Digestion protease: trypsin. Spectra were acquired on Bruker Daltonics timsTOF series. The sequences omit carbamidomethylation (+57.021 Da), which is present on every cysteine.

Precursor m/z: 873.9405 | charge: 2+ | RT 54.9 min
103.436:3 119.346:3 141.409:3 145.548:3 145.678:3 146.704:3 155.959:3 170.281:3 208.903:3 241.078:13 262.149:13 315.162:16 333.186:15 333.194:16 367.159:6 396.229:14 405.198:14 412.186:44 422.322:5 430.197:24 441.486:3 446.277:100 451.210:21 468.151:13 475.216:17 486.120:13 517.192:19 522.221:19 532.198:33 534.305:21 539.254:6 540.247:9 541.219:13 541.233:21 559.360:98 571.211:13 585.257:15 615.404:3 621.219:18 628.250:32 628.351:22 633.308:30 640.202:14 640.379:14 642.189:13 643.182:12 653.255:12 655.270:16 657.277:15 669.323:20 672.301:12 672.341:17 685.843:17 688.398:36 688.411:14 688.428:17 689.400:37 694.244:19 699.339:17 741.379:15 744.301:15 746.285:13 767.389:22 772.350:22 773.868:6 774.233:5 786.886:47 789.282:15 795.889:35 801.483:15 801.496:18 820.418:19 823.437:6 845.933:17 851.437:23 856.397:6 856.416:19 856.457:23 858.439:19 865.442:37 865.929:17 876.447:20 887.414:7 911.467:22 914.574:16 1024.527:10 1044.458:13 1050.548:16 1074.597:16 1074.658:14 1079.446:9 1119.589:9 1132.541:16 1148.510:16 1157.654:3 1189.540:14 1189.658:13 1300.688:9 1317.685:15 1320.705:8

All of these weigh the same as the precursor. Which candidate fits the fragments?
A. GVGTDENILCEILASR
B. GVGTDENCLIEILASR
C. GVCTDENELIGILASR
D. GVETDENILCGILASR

B fits best. The number of matched b and y ions is 11 for A, 13 for B, 5 for C and 5 for D.

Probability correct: 0.99
Identified fragments:
446.277: y4
559.360: y5
786.886: y14-H2O++
412.186: b5-H2O
865.442: prec-NH3++
688.398: y6
795.889: y14++
430.197: b5
767.389: y13++
655.270: b7-H2O
914.574: y8
315.162: b4
1074.597: y9
1317.685: y11
333.186: y3
801.483: y7
541.219: b6-H2O
262.149: y2